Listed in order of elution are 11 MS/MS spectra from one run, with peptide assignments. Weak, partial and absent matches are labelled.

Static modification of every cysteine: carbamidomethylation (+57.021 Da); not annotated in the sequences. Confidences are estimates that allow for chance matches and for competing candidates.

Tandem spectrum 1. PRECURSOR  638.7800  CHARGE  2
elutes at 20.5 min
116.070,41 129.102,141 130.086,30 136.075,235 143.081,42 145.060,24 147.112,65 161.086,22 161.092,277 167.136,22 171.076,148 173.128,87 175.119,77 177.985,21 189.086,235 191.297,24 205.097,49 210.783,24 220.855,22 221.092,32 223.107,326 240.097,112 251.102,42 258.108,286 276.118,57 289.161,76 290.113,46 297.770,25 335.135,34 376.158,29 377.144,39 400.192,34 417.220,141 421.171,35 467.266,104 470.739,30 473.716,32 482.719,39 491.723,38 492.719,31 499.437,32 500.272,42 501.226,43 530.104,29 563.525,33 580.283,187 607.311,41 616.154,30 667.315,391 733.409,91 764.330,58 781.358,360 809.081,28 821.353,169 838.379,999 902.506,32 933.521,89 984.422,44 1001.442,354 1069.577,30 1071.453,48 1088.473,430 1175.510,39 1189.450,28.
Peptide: TSSYGNSYQNR, probability 99%
Error: -2.0 ppm; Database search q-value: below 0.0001
Fragment ions: 175.119 y1 +R, 289.161 y2 +N, 417.220 y3 +Q, 580.283 y4 +Y, 667.315 y5 +S, 781.358 y6 +N, 838.379 y7 +G, 1001.442 y8 +Y, 501.226 y8^2, 1088.473 y9 +S, 1175.510 y10 +S, 189.086 b2 +TS, 276.118 b3 +S, 400.192 y3-NH3, 764.330 y6-NH3, 821.353 y7-NH3, 984.422 y8-NH3, 1071.453 y9-NH3, 171.076 b2-H2O, 258.108 b3-H2O, 421.171 b4-H2O, 161.092 a2, 221.092 internal YG, 223.107 internal SY-CO, 251.102 internal SY, 335.135 internal YGN, 136.075 immonium Y

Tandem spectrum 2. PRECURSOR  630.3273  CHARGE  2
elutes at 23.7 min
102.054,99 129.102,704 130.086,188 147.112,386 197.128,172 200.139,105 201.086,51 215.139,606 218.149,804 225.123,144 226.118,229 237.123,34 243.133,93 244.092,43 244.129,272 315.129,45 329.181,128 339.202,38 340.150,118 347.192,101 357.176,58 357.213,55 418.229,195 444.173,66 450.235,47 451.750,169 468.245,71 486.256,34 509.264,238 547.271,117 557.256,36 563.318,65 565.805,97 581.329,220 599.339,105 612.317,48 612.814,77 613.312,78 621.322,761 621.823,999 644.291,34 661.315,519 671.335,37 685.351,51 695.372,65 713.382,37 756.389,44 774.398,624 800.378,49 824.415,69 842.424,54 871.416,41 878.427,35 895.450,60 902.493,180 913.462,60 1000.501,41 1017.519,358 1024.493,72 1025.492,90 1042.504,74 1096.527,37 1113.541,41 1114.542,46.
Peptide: ELDKLNEAEAK, probability 99%
Error: -0.4 ppm; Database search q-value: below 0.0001
Fragment ions: 147.112 y1 +K, 218.149 y2 +A, 347.192 y3 +E, 418.229 y4 +A, 547.271 y5 +E, 661.315 y6 +N, 774.398 y7 +L, 902.493 y8 +K, 451.750 y8^2, 1017.519 y9 +D, 509.264 y9^2, 565.805 y10^2 +L, 243.133 b2 +EL, 486.256 b4 +DK, 599.339 b5 +L, 713.382 b6 +N, 842.424 b7 +E, 913.462 b8 +A, 1042.504 b9 +E, 1113.541 b10 +A, 129.102 y1-H2O, 130.086 y1-NH3, 200.139 y2-H2O, 329.181 y3-H2O, 644.291 y6-NH3, 756.389 y7-H2O, 1000.501 y9-NH3, 225.123 b2-H2O, 340.150 b3-H2O, 468.245 b4-H2O, 581.329 b5-H2O, 695.372 b6-H2O, 824.415 b7-H2O, 895.450 b8-H2O, 1024.493 b9-H2O, 102.054 a1, 215.139 a2, 621.322 parent-H2O^2, 201.086 internal EA, 244.092 internal NE, 244.129 internal DK, 315.129 internal NEA, 357.176 internal LNE, 357.213 internal LDK, 444.173 internal NEAE, 621.823 parent-H2O^2 isotope, 1025.492 b9-H2O isotope, 1114.542 b10 isotope

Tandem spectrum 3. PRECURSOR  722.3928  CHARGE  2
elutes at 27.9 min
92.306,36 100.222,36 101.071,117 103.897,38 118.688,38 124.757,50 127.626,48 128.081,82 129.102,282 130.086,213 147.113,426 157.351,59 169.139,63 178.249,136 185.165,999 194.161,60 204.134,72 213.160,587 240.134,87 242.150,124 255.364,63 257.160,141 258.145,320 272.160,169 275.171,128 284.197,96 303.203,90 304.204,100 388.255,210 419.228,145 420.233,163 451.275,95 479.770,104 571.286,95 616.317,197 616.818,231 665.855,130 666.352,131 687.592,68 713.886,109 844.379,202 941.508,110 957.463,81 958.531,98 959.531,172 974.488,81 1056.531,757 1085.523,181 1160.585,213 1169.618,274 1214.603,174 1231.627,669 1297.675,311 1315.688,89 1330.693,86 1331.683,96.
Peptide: IVASDLRGEDLQK, probability 99%
Error: -1.3 ppm; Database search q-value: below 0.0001
Fragment ions: 147.113 y1 +K, 275.171 y2 +Q, 388.255 y3 +L, 958.531 y8, 479.770 y8^2, 1160.585 y10 +SD, 1231.627 y11 +A, 616.317 y11^2, 1330.693 y12 +V, 665.855 y12^2, 213.160 b2 +IV, 284.197 b3 +A, 941.508 b9, 1056.531 b10 +D, 1169.618 b11 +L, 1297.675 b12 +Q, 129.102 y1-H2O, 130.086 y1-NH3, 257.160 y2-H2O, 258.145 y2-NH3, 1214.603 y11-NH3, 185.165 a2, 713.886 parent-NH3^2, 242.150 internal LQ, 101.071 immonium Q, 616.818 y11^2 isotope, 666.352 y12^2 isotope

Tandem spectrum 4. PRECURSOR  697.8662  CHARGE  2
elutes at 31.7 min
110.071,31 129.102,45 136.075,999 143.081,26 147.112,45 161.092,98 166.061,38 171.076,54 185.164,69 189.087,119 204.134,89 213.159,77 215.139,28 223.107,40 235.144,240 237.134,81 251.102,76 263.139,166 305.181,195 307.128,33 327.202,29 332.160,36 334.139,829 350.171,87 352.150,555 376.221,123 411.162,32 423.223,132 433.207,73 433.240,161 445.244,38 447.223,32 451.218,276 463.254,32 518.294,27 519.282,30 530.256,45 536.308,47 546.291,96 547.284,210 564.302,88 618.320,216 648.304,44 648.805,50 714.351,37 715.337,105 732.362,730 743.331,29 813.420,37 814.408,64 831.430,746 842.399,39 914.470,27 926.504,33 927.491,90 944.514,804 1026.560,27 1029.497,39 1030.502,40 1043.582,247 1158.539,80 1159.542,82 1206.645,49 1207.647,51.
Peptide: TSYVLVNANGATGK, probability 99%
Error: -1.6 ppm; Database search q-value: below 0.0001
Fragment ions: 147.112 y1 +K, 204.134 y2 +G, 305.181 y3 +T, 376.221 y4 +A, 433.240 y5 +G, 547.284 y6 +N, 618.320 y7 +A, 732.362 y8 +N, 831.430 y9 +V, 944.514 y10 +L, 1043.582 y11 +V, 1206.645 y12 +Y, 189.087 b2 +TS, 352.150 b3 +Y, 451.218 b4 +V, 564.302 b5 +L, 129.102 y1-H2O, 530.256 y6-NH3, 714.351 y8-H2O, 715.337 y8-NH3, 813.420 y9-H2O, 814.408 y9-NH3, 926.504 y10-H2O, 927.491 y10-NH3, 1026.560 y11-NH3, 171.076 b2-H2O, 334.139 b3-H2O, 433.207 b4-H2O, 546.291 b5-H2O, 161.092 a2, 423.223 a4, 536.308 a5, 185.164 internal VL-CO, 213.159 internal VL, 223.107 internal SY-CO, 235.144 internal YV-CO, 251.102 internal SY, 263.139 internal YV, 327.202 internal LVN, 332.160 internal SYV-H2O, 350.171 internal SYV, 463.254 internal SYVL, 136.075 immonium Y, 1207.647 y12 isotope

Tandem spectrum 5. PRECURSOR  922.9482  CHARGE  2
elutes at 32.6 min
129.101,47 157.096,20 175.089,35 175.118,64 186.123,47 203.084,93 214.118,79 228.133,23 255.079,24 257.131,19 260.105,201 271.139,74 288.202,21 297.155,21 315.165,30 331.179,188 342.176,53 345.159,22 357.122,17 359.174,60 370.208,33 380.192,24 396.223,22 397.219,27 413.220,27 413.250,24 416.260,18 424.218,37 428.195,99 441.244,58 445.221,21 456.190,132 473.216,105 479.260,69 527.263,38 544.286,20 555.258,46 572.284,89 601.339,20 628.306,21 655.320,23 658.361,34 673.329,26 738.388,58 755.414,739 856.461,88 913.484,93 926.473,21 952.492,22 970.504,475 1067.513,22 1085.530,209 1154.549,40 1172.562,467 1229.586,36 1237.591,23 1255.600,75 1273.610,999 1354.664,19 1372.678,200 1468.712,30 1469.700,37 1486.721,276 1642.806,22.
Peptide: MAGVNVTSDGGTPGGGAQIR, probability 99%
Error: -1.5 ppm; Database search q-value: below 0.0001
Fragment ions: 175.118 y1 +R, 288.202 y2 +I, 416.260 y3 +Q, 601.339 y6 +GGA, 658.361 y7 +G, 755.414 y8 +P, 856.461 y9 +T, 913.484 y10 +G, 970.504 y11 +G, 1085.530 y12 +D, 1172.562 y13 +S, 1273.610 y14 +T, 1372.678 y15 +V, 1486.721 y16 +N, 1642.806 y18 +GV, 203.084 b2 +MA, 260.105 b3 +G, 359.174 b4 +V, 473.216 b5 +N, 572.284 b6 +V, 673.329 b7 +T, 738.388 y8-NH3, 952.492 y11-H2O, 1067.513 y12-H2O, 1154.549 y13-H2O, 1255.600 y14-H2O, 628.306 y14-H2O^2, 1354.664 y15-H2O, 1468.712 y16-H2O, 1469.700 y16-NH3, 456.190 b5-NH3, 555.258 b6-NH3, 655.320 b7-H2O, 175.089 a2, 331.179 a4, 445.221 a5, 544.286 a6, 129.101 internal GV-CO, 157.096 internal GV, 186.123 internal VN-CO, 214.118 internal VN, 228.133 internal AGV, 271.139 internal GVN, 297.155 internal NVT-H2O, 315.165 internal NVT, 342.176 internal AGVN, 370.208 internal GVNV

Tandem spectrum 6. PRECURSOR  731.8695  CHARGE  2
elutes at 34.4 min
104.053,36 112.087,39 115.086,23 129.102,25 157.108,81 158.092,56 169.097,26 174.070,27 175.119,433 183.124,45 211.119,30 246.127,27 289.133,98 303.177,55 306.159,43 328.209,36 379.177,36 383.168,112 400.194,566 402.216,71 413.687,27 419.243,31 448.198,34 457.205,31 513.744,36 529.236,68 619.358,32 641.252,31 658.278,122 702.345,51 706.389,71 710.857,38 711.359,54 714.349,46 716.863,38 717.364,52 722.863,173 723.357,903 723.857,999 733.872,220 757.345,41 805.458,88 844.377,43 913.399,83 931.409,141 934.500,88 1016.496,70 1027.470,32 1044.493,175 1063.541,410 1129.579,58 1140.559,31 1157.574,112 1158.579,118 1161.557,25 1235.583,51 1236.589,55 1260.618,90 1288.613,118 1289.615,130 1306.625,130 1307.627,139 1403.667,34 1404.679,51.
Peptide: RAGDEEVSSILMR, probability 99%
Error: -0.1 ppm; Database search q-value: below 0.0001
Fragment ions: 175.119 y1 +R, 306.159 y2 +M, 419.243 y3 +L, 619.358 y5 +SI, 706.389 y6 +S, 805.458 y7 +V, 934.500 y8 +E, 1063.541 y9 +E, 1235.583 y11 +GD, 1306.625 y12 +A, 400.194 b4, 529.236 b5 +E, 658.278 b6 +E, 757.345 b7 +V, 379.177 b7^2, 844.377 b8 +S, 931.409 b9 +S, 1044.493 b10 +I, 1157.574 b11 +L, 1288.613 b12 +M, 157.108 y1-H2O, 158.092 y1-NH3, 289.133 y2-NH3, 402.216 y3-NH3, 211.119 b2-NH3, 383.168 b4-NH3, 641.252 b6-NH3, 413.687 b8-H2O^2, 913.399 b9-H2O, 457.205 b9-H2O^2, 1027.470 b10-NH3, 513.744 b10-H2O^2, 1140.559 b11-NH3, 1016.496 a10, 1129.579 a11, 1260.618 a12, 722.863 parent-H2O^2, 723.357 parent-NH3^2, 104.053 immonium M, 112.087 immonium R-NH3, 723.857 parent-NH3^2 isotope, 1158.579 b11 isotope, 1236.589 y11 isotope, 1289.615 b12 isotope, 1307.627 y12 isotope

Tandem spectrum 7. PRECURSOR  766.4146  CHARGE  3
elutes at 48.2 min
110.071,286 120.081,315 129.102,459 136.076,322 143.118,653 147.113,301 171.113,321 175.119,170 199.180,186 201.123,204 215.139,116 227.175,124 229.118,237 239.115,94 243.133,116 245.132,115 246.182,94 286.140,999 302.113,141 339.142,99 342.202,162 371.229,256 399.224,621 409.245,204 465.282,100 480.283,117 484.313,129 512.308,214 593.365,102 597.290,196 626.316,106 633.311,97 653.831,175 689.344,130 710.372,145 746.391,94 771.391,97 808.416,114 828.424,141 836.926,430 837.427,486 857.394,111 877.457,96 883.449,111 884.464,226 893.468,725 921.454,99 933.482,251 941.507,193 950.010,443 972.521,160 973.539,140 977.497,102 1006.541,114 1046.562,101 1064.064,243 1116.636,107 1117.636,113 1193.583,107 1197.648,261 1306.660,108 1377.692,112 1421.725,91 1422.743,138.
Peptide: GIDLILGGHSHTFLNELAYVK, probability 99%
Error: +0.2 ppm; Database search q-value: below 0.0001
Fragment ions: 147.113 y1 +K, 246.182 y2 +V, 409.245 y3 +Y, 480.283 y4 +A, 593.365 y5 +L, 1197.648 y10, 808.416 y14^2, 836.926 y15^2 +G, 893.468 y16^2 +L, 950.010 y17^2 +I, 1064.064 y19^2 +DL, 171.113 b2 +GI, 286.140 b3 +D, 399.224 b4 +L, 512.308 b5 +I, 129.102 y1-H2O, 771.391 y13-NH3^2, 884.464 y16-H2O^2, 143.118 a2, 371.229 a4, 484.313 a5, 199.180 internal LI-CO, 201.123 internal ID-CO, 215.139 internal EL-CO, 227.175 internal LI, 229.118 internal ID, 239.115 internal HT, 243.133 internal EL, 339.142 internal GGHS, 342.202 internal IDL, 110.071 immonium H, 120.081 immonium F, 136.076 immonium Y, 837.427 y15^2 isotope

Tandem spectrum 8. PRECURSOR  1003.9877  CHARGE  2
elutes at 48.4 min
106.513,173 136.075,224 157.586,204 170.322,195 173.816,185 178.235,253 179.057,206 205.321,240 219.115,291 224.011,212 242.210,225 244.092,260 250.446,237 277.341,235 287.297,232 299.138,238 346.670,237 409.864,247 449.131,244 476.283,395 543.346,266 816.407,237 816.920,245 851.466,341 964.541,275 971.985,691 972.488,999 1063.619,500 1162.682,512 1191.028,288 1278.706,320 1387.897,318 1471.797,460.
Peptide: M[Oxidation]VECGHDVVIFLDSITR, probability 90%
Error: +0.4 ppm; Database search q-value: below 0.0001
Fragment ions: 476.283 y4, 851.466 y7 +FLD, 964.541 y8 +I, 1063.619 y9 +V, 1162.682 y10 +V, 1471.797 y13 +GHD, 816.407 y14^2 +C, 219.115 a2, 971.985 parent-CH4SO^2, 972.488 parent-CH4SO^2 isotope

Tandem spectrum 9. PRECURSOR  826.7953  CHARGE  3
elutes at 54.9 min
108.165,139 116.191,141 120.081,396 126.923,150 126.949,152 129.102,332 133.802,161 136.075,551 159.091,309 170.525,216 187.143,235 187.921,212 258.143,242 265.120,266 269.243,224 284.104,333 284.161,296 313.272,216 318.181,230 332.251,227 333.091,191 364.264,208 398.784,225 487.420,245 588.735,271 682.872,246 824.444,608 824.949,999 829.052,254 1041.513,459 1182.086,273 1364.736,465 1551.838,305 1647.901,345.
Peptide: IGFVTVTLPVSPIIAFDKQNYR, probability 60%
Fragment ions: 1041.513 y8, 1364.736 y11 +PII, 682.872 y11^2, 1647.901 y14 +PVS, 824.444 y14^2, 318.181 b3 +IGF, 284.161 internal PVS, 120.081 immonium F, 136.075 immonium Y, 824.949 y14^2 isotope

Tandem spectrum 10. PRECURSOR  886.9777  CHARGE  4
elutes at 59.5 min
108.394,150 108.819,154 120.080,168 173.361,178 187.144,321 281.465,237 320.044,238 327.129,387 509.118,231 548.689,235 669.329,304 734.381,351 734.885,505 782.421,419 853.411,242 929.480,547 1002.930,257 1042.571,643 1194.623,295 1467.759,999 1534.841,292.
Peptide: ITSGPVLDKPGDLAGILTSLEPNDVLFIDEIHR, probability 60%
Fragment ions: 669.329 y5, 782.421 y6 +I, 929.480 y7 +F, 1042.571 y8 +L, 1467.759 y12, 734.381 y12^2, 1534.841 b16, 187.144 a2, 327.129 internal PND, 120.080 immonium F, 734.885 y12^2 isotope

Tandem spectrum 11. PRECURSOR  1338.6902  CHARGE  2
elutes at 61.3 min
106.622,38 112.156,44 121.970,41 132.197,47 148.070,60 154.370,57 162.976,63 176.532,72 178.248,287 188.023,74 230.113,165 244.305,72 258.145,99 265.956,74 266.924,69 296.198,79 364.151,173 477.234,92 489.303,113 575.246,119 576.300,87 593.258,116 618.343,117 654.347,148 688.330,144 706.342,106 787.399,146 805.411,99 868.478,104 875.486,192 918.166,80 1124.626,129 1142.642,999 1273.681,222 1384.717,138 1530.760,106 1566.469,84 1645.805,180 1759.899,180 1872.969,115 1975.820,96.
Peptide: TQTFDLVLLDEQMPGLSGLETLQK, probability 90%
Error: -2.6 ppm; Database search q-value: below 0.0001
Fragment ions: 489.303 y4, 618.343 y5 +E, 875.486 y8 +SGL, 1142.642 y11 +PGL, 1273.681 y12 +M, 1530.760 y14 +EQ, 1645.805 y15 +D, 230.113 b2 +TQ, 593.258 b5 +TFD, 706.342 b6 +L, 805.411 b7 +V, 258.145 y2-NH3, 1124.626 y11-H2O, 1384.717 y13-NH3, 575.246 b5-H2O, 688.330 b6-H2O, 787.399 b7-H2O, 364.151 internal TFD, 477.234 internal TFDL

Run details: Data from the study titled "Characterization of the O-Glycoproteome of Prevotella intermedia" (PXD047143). The specimen is from Prevotella intermedia ATCC 25611 = DSM 20706. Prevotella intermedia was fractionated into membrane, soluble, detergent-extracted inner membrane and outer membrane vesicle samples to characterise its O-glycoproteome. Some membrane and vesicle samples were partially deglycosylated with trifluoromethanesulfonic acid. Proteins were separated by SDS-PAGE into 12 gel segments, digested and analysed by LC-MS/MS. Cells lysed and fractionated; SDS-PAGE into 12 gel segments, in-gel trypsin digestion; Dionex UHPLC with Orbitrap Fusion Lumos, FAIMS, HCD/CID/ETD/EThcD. Sample conditions: strain: ATCC 25611. Digested with trypsin. Run on Orbitrap Fusion Lumos.